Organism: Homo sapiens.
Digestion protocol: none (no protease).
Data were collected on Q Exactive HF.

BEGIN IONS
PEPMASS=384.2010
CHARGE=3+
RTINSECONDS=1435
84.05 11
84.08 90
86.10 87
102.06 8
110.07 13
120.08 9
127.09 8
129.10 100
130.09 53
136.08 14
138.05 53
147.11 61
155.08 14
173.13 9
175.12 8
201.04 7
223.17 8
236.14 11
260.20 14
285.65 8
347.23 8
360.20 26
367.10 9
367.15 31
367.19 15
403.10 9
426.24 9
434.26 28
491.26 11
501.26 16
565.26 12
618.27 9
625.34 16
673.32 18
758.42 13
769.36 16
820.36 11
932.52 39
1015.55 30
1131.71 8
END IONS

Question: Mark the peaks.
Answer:
imm. E-18: 84.05
imm. K-17: 84.08
imm. L/I: 86.10
imm. E: 102.06
y1-18: 129.10
y1-17: 130.09
y1: 147.11
b2-64: 155.08
y2: 260.20
y3: 347.23
y4: 434.26
b5: 618.27
y8: 932.52
y9-64: 1015.55

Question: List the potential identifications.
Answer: AM(+15.99)NREVSSLK (very strong, 99%)